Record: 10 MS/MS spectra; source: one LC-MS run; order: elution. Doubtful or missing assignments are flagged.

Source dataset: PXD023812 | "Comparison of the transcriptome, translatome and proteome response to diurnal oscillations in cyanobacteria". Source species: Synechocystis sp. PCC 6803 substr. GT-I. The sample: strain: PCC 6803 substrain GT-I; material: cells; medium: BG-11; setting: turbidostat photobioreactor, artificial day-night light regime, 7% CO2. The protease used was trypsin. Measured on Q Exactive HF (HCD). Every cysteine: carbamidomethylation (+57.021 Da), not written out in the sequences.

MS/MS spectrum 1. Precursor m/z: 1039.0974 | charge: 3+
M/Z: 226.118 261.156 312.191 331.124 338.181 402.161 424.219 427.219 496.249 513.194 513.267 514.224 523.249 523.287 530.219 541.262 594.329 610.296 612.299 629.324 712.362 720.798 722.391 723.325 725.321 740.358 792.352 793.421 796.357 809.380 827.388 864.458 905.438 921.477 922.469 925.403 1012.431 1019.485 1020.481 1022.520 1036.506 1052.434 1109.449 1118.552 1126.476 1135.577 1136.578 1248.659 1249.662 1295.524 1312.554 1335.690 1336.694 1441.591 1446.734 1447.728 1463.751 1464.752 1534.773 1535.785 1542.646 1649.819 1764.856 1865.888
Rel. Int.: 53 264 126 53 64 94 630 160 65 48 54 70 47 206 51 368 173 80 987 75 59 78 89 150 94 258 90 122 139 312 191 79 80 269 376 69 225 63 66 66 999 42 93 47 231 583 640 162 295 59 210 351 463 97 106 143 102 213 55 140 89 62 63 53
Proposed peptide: VGEAGADYM(+15.99)AATADTMTEWNSEADNSAYR picked at isotope +2
Certainty: 85%
Modifications: oxidation on M9
Chemical formula: C128H189N35O52S2
Intensity explained: 13%
From protein: Ssl2245 protein (ssl2245, P73489)
Measured neutral mass: 3114.270 Da (M+2 peak)
Order not shown by the fragments: V1-A11, T12-M16, S26-A27, Y28-R29
Peak identities:
  338.18 y2
  496.25 y4
  610.30 y5
  725.32 y6
  796.36 y7
  925.40 y8
  1012.43 y9
  1126.48 y10
  1312.55 y11
  1441.59 y12
  1542.65 y13
  1052.43 b11
  1109.45 y10-NH3
  1295.52 y11-NH3

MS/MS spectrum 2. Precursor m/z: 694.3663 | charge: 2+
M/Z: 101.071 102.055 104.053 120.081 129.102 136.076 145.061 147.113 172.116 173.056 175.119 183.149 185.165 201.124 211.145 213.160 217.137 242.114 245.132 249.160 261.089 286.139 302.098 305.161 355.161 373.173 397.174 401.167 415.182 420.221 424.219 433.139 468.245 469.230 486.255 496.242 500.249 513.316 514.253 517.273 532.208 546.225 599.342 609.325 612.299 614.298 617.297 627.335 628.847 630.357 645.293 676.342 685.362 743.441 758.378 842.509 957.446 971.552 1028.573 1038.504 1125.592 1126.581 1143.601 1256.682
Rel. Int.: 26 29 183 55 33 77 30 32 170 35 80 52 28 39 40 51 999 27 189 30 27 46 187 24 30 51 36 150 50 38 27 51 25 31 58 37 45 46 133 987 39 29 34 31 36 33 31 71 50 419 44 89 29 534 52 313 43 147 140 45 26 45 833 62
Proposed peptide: MLN(+0.98)GEVLLPGSTR
Certainty: 99%
Modifications: deamidation on N3
Chemical formula: C59H102N16O20S
Intensity explained: 80%
From protein: histidine kinase (slr0322, Q55527)
Measured neutral mass: 1386.718 Da
Order not shown by the fragments: G10-T12
Peak identities:
  175.12 y1
  420.22 y4
  517.27 y5
  630.36 y6
  743.44 y7
  842.51 y8
  971.55 y9
  1028.57 y10
  1143.60 y11
  1256.68 y12
  628.85 y12^2+
  245.13 b2
  546.23 b5
  645.29 b6
  758.38 b7
  500.25 y5-NH3
  1125.59 y11-H2O
  1126.58 y11-NH3
  217.14 a2
  617.30 a6
  685.36 precursor-H2O^2+
  145.06 GS internal
  173.06 N(+0.98)G internal
  183.15 LP-CO internal
  185.17 VL-CO internal
  211.15 LP internal
  213.16 VL internal
  242.11 PGS internal
  286.14 LN(+0.98)G internal
  302.10 N(+0.98)GE internal
  401.17 N(+0.98)GEV internal
  415.18 LN(+0.98)GE internal
  102.06 imm(E)
  104.05 imm(M)

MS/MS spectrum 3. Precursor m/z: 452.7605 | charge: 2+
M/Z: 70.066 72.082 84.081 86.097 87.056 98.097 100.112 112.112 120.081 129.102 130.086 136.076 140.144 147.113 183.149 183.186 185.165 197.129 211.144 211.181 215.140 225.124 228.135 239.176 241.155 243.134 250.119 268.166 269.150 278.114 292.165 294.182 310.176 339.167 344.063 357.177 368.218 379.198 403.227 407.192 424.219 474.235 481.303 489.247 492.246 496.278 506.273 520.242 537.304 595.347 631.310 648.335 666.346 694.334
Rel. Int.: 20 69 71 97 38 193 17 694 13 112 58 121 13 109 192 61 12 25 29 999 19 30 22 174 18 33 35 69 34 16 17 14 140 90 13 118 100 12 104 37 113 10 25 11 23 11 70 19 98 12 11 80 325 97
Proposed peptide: (+26.02)-VIELNYK
Certainty: 85%
Modifications: an acetaldehyde adduct on the N-terminus
Intensity explained: 68%
From protein: Phycobilisome 32.1 kDa linker polypeptide, phycocyanin-associated, rod 1 (cpcC1, P73203)
Measured neutral mass: 903.506 Da
Order not shown by the fragments: V1-I2
Peak identities:
  147.11 y1
  310.18 y2
  424.22 y3
  537.30 y4
  666.35 y5
  239.18 b2
  368.22 b3
  481.30 b4
  595.35 b5
  129.10 y1-H2O
  130.09 y1-NH3
  292.17 y2-H2O
  407.19 y3-NH3
  648.34 y5-H2O
  98.10 a1
  211.18 a2
  215.14 IE-CO internal
  225.12 IE-H2O internal
  228.14 LN internal
  243.13 IE internal
  250.12 NY-CO internal
  278.11 NY internal
  339.17 ELN-H2O internal
  357.18 ELN internal
  520.24 ELNY internal
  72.08 imm(V)
  84.08 imm(K-NH3)
  86.10 imm(L/I)
  87.06 imm(N)
  136.08 imm(Y)

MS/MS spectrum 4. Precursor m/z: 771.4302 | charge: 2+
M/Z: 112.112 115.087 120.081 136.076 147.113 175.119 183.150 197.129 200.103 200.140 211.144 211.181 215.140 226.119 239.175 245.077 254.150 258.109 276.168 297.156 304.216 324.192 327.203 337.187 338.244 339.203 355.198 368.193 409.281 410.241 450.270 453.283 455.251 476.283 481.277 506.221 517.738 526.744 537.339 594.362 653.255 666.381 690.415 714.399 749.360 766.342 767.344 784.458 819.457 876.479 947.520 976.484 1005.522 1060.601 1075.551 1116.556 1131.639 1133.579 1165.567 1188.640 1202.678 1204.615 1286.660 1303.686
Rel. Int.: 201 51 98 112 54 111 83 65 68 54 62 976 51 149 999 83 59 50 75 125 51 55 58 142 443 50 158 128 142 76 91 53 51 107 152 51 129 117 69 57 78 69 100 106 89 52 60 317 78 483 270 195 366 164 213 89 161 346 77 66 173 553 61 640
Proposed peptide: (+26.02)-VIVAQEGETITVTR
Certainty: 85%
Modifications: an acetaldehyde adduct on the N-terminus
Intensity explained: 57%
From protein: Large ribosomal subunit protein uL6 (rplF, P73306)
Measured neutral mass: 1540.846 Da
Order not shown by the fragments: V1-I2, T9-I10, T11-V12
Peak identities:
  175.12 y1
  276.17 y2
  476.28 y4
  690.42 y6
  819.46 y7
  876.48 y8
  1005.52 y9
  1133.58 y10
  1204.62 y11
  1303.69 y12
  239.18 b2
  338.24 b3
  409.28 b4
  537.34 b5
  666.38 b6
  1116.56 y10-NH3
  1286.66 y12-NH3
  211.18 a2
  197.13 TI-H2O internal
  200.10 AQ internal
  215.14 TI internal
  258.11 QE internal

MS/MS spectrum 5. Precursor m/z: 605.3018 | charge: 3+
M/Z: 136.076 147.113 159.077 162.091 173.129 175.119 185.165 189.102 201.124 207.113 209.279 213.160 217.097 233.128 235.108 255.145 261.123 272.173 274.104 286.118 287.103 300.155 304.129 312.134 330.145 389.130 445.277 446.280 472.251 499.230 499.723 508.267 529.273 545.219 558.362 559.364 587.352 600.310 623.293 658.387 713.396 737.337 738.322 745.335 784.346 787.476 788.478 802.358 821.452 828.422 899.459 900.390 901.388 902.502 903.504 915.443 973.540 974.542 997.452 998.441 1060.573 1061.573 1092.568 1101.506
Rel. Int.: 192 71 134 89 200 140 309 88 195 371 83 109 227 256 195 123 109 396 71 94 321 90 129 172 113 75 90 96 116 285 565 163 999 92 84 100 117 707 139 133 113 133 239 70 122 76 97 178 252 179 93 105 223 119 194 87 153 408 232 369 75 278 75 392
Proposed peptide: TN(+0.98)N(+0.98)NVSLGLADLAGAEPR
Certainty: 35%
Other contenders: TN(+0.98)NN(+0.98)VSLGLADLAGAEPR, 35%; TNN(+0.98)N(+0.98)VSLGLADLAGAEPR, 25%
The peaks do not settle the modification site.
From protein: Photosystem II extrinsic protein V (psbV, Q55013)
Measured neutral mass: 1812.884 Da
Peak identities, assuming the first:
  175.12 y1
  272.17 y2
  472.25 y4
  529.27 y5
  600.31 y6
  713.40 y7
  828.42 y8
  899.46 y9
  545.22 b5
  745.34 b7
  802.36 b8
  915.44 b9
  1101.51 b11
  255.15 y2-NH3
  784.35 b8-H2O
  300.16 LAD internal

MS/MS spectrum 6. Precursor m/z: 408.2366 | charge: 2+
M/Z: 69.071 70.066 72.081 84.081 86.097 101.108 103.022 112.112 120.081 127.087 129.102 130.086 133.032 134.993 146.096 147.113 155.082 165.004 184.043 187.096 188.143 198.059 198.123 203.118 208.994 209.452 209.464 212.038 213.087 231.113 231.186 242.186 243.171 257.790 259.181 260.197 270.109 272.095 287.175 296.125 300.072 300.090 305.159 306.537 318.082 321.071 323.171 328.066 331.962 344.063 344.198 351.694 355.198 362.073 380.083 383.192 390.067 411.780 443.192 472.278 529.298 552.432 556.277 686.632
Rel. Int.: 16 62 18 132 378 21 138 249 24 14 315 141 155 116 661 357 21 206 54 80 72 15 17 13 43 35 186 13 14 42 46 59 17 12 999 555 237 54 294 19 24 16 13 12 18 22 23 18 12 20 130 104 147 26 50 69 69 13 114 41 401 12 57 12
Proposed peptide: (+26.02)-IFGPDLK
Certainty: 85%
Modifications: an acetaldehyde adduct on the N-terminus
Intensity explained: 63%
From protein: Cation or drug efflux system protein (slr0794, Q55935)
Measured neutral mass: 814.459 Da
Order not shown by the fragments: I1-F2, P4-D5
Peak identities:
  147.11 y1
  260.20 y2
  472.28 y4
  529.30 y5
  287.18 b2
  344.20 b3
  556.28 b5
  129.10 y1-H2O
  130.09 y1-NH3
  242.19 y2-H2O
  243.17 y2-NH3
  112.11 a1
  259.18 a2
  127.09 GP-CO internal
  155.08 GP internal
  213.09 PD internal
  270.11 GPD internal
  383.19 GPDL internal
  70.07 imm(P)
  84.08 imm(K-NH3)
  86.10 imm(L/I)
  101.11 imm(K)
  120.08 imm(F)

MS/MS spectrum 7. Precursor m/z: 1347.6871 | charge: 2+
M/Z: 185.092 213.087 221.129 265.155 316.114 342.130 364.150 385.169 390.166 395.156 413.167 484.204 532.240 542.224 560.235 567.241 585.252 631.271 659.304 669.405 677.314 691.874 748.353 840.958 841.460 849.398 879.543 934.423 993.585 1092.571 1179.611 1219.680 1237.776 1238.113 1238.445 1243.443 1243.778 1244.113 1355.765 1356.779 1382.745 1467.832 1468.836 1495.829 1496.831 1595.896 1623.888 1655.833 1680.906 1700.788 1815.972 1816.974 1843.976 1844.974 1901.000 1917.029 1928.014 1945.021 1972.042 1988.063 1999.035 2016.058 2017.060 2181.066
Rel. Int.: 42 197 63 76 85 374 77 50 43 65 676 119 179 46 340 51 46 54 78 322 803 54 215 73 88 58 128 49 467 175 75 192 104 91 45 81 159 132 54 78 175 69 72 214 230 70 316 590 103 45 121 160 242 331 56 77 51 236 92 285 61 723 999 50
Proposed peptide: ATNLLRPLNPEYLQGYTAPDEAFV picked at isotope +2
Certainty: 99%
Modifications: none
Chemical formula: C123H186N30O38
Intensity explained: 75%
From protein: Slr0613 protein (slr0613, P72582)
Measured neutral mass: 2693.360 Da (M+2 peak)
Order not shown by the fragments: A1-R6, P7-L8, P10-E11, P19-A22, F23-V24
Peak identities:
  265.16 y2
  677.31 y6
  748.35 y7
  849.40 y8
  669.41 b6
  879.54 b8
  993.59 b9
  1219.68 b11
  1382.75 b12
  691.87 b12^2+
  1495.83 b13
  1623.89 b14
  1680.91 b15
  840.96 b15^2+
  1843.98 b16
  1945.02 b17
  2016.06 b18
  659.30 y6-H2O
  1999.04 b18-NH3
  1467.83 a13
  1595.90 a14
  1815.97 a16
  1917.03 a17
  1988.06 a18
  316.11 DEA internal
  342.13 PDE internal
  385.17 TAPD internal
  390.17 PEY internal
  413.17 APDE internal
  560.24 PDEAF internal
  841.46 b15^2+ M+1
  1468.84 a13 M+1
  1496.83 b13 M+1
  1816.97 a16 M+1
  1844.97 b16 M+1
  2017.06 b18 M+1

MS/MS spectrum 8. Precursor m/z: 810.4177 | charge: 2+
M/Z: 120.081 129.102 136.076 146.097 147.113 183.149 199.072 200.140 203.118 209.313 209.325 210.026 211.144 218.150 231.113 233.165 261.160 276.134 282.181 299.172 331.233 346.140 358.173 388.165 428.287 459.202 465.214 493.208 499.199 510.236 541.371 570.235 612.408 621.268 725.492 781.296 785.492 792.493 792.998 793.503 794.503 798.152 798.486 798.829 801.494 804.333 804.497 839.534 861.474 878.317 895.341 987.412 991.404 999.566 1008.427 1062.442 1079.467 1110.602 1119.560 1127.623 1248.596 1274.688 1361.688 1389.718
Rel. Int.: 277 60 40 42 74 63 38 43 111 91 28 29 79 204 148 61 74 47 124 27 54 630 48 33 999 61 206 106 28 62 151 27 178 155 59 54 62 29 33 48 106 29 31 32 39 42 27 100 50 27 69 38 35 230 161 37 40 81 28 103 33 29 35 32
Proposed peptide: (+26.02)-FGDFQCNIALPLAK
Certainty: 85%
Modifications: an acetaldehyde adduct on the N-terminus
Intensity explained: 81%
From protein: Arginine--tRNA ligase (argS, Q55486)
Measured neutral mass: 1618.821 Da
Order not shown by the fragments: F1-G2
Peak identities:
  147.11 y1
  218.15 y2
  331.23 y3
  428.29 y4
  541.37 y5
  612.41 y6
  725.49 y7
  839.53 y8
  999.57 y9
  1127.62 y10
  1274.69 y11
  1389.72 y12
  231.11 b2
  346.14 b3
  493.21 b4
  621.27 b5
  781.30 b6
  895.34 b7
  1008.43 b8
  1079.47 b9
  129.10 y1-H2O
  200.14 y2-H2O
  1110.60 y10-NH3
  878.32 b7-NH3
  991.40 b8-NH3
  1062.44 b9-NH3
  146.10 a1
  203.12 a2
  465.21 a4
  183.15 LP-CO internal
  211.14 LP internal
  276.13 FQ internal
  282.18 ALP internal
  299.17 NIA internal
  388.17 CNI internal
  459.20 CNIA internal
  120.08 imm(F)

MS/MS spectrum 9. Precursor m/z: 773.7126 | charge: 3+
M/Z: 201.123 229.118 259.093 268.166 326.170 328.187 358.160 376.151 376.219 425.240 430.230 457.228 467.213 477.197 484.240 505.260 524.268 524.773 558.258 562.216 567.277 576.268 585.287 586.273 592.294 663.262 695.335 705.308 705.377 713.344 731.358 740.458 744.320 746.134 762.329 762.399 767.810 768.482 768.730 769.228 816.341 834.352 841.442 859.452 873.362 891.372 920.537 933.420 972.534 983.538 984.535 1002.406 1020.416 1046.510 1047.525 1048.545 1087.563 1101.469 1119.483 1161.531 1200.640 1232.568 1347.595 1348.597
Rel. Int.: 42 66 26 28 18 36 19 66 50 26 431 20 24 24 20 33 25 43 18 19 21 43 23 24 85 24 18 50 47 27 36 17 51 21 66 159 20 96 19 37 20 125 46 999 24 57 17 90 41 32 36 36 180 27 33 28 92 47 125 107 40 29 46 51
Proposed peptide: N(+0.98)APYDTVEEVLDIPGLSETQK
Certainty: 98%
Modifications: deamidation on N1
Chemical formula: C101H159N23O39
Intensity explained: 77%
From protein: Photosystem II extrinsic protein U (psbU, Q55332)
Measured neutral mass: 2318.116 Da
Order not shown by the fragments: N1-D5, T19-K21
Peak identities:
  376.22 y3
  505.26 y4
  592.29 y5
  705.38 y6
  762.40 y7
  859.45 y8
  430.23 y8^2+
  972.53 y9
  1087.56 y10
  1200.64 y11
  562.22 b5
  663.26 b6
  762.33 b7
  891.37 b8
  1020.42 b9
  1119.48 b10
  1232.57 b11
  1347.60 b12
  841.44 y8-H2O
  744.32 b7-H2O
  873.36 b8-H2O
  1002.41 b9-H2O
  1101.47 b10-H2O
  201.12 TV internal
  229.12 VE internal
  259.09 EE internal
  268.17 IPG internal
  326.17 DIP internal
  328.19 VLD internal
  358.16 VEE internal
  376.15 PYD internal
  457.23 VEEV internal
  477.20 PYDT internal
  484.24 PGLSE internal
  576.27 PYDTV internal
  585.29 PGLSET internal
  705.31 PYDTVE internal
  1348.60 b12 M+1

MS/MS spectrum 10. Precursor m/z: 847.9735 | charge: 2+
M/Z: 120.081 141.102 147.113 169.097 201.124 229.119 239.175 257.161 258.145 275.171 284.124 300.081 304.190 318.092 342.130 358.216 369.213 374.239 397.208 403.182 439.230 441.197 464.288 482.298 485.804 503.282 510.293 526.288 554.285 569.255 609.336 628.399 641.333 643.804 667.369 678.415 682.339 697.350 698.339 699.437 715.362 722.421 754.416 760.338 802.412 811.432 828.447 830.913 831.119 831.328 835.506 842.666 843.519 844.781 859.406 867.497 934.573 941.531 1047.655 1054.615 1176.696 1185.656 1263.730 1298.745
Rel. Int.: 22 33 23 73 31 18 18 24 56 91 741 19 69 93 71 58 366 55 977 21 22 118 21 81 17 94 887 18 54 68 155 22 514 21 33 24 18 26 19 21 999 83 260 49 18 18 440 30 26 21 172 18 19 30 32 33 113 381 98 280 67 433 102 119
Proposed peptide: (+26.02)-AADLIMILLPDEVQK
Certainty: 90%
Modifications: an acetaldehyde adduct on the N-terminus
Intensity explained: 82%
From protein: Ketol-acid reductoisomerase (NADP(+)) (ilvC, P29107)
Measured neutral mass: 1693.932 Da
Order not shown by the fragments: A1-A2, P10-D11
Peak identities:
  147.11 y1
  275.17 y2
  374.24 y3
  503.28 y4
  715.36 y6
  828.45 y7
  941.53 y8
  1054.62 y9
  1185.66 y10
  1298.75 y11
  169.10 b2
  284.12 b3
  397.21 b4
  510.29 b5
  641.33 b6
  754.42 b7
  867.50 b8
  257.16 y2-H2O
  258.15 y2-NH3
  697.35 y6-H2O
  698.34 y6-NH3
  141.10 a2
  369.21 a4
  482.30 a5
  201.12 DL-CO internal
  229.12 DL internal
  342.13 PDE internal
  358.22 LIM internal
  441.20 PDEV internal
  569.26 PDEVQ internal